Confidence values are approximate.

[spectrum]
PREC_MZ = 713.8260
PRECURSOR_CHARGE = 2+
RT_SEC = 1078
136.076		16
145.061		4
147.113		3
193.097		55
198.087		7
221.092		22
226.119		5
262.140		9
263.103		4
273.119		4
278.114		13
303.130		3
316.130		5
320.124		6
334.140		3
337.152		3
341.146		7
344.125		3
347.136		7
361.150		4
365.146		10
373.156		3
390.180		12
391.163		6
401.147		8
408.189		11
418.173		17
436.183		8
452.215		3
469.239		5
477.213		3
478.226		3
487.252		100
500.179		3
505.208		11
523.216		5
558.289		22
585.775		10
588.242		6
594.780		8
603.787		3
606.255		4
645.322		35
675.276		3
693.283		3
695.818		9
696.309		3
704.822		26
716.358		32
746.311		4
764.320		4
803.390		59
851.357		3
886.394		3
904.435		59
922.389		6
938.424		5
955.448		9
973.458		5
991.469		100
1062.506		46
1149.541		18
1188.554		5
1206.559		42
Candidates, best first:
#1 GYGSASTSASAPQDK (confidence 0.99)
PTMs: none
Precursor error: +0.2 ppm
Explained intensity: 86%
Backbone bonds with an ion: 12 of 14
Neutral mass: 1425.637 Da
Matched peaks: 136.076 (imm. Y), 145.061 (internal-GS), 147.113 (y(1)), 193.097 (a(2)), 221.092 (b(2)), 226.119 (internal-PQ), 262.140 (y(2)), 278.114 (b(3)), 303.130 (internal-GSAS), 337.152 (a(4)), 341.146 (internal-PQD), 347.136 (b(4)-H2O), 365.146 (b(4)), 408.189 (a(5)), 418.173 (b(5)-H2O), 436.183 (b(5)), 469.239 (y(4)-H2O), 487.252 (y(4)), 505.208 (b(6)-H2O), 523.216 (b(6)), 558.289 (y(5)), 594.780 (y(13)-H2O++), 603.787 (y(13)++), 606.255 (b(7)-H2O), 645.322 (y(6)), 693.283 (b(8)-H2O), 704.822 (p-H2O++), 716.358 (y(7)), 764.320 (b(9)-H2O), 803.390 (y(8)), 851.357 (b(10)-H2O), 904.435 (y(9)), 922.389 (b(11)-H2O), 973.458 (y(10)-H2O), 991.469 (y(10)), 1062.506 (y(11)), 1149.541 (y(12)), 1188.554 (y(13)-H2O), 1206.559 (y(13))

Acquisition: Species in the dataset: Yarrowia lipolytica and Rhodotorula toruloides. The sample: strain: IFO0880; material: cells; method: label-free data-dependent acquisition, Orbitrap Fusion Lumos. Proteins were cut into peptides with trypsin. Fragmentation was done with HCD.